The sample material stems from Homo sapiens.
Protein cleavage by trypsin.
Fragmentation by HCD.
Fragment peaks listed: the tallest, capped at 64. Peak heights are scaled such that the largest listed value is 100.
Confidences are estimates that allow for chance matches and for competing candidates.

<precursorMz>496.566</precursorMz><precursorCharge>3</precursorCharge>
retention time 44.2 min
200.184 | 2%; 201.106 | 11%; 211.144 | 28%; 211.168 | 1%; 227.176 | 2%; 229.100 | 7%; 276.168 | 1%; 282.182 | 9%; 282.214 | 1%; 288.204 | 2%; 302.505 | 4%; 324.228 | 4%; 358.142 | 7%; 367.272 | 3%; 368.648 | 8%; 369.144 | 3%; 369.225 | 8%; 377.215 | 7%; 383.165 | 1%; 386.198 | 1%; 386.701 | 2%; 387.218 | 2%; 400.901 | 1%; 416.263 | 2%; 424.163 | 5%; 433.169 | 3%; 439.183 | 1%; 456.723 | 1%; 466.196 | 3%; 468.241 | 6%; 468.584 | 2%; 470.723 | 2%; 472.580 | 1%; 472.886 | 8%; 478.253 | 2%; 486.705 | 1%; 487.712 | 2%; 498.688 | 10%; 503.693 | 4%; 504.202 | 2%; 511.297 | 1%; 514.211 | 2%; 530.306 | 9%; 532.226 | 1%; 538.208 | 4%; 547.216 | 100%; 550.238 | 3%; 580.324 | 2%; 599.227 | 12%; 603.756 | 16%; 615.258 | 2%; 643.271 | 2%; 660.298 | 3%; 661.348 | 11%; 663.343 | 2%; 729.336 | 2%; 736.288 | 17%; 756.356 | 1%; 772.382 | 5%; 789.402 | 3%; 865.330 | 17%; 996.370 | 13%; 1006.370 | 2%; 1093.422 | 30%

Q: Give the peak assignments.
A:
y2	276.168
y3	377.215
y4	599.227
y5	736.288
y5++	368.648
y6	865.330
y6++	433.169
y7	996.370
y7++	498.688
y8	1093.422
y8++	547.216
y9++	603.756
y10++	660.298
y11+++	472.886
b3	282.182
y6-H2O++	424.163
y8-H2O++	538.208
int(PM-CO)	201.106
int(PL)	211.144
int(LI)	227.176
int(PM)	229.100
int(PLI)	324.228
int(PME)	358.142

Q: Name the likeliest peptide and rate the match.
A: APLIPMEHC(cys)TTR (probable, 90%)